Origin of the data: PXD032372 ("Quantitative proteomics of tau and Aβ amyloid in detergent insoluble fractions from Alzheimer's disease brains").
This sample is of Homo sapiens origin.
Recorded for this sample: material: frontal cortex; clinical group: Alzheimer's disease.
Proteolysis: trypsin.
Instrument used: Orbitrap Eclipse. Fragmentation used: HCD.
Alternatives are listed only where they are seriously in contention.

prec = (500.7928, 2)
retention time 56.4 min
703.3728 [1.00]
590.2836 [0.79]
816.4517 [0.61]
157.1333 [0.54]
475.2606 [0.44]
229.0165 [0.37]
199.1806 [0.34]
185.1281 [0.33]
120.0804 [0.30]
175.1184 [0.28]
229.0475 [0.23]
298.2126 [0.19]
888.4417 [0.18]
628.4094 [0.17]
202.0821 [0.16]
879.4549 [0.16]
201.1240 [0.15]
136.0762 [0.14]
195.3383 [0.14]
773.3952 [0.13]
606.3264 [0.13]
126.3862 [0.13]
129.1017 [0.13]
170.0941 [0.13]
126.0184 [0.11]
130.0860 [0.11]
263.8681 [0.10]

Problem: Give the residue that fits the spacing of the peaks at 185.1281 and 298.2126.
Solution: A gap of 113.0845 fits leucine or isoleucine (L/I), residue mass 113.0841.

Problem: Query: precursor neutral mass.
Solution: Mass (neutral) 999.571 Da, computed as (m/z − 1.00728) × 2.

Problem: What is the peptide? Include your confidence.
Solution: ALILDSVNR (confident)

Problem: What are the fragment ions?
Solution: 157.1333: a2; 175.1184: y1; 185.1281: b2; 298.2126: b3; 475.2606: y4; 590.2836: y5; 703.3728: y6; 816.4517: y7

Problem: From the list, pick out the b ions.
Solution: b2 and b3.

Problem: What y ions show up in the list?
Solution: y1, y4, y5, y6 and y7.

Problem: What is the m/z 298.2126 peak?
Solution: m/z 298.2126 represents b3, namely the first 3 residues (ALI), charge 1+.

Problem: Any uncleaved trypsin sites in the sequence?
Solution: No missed sites.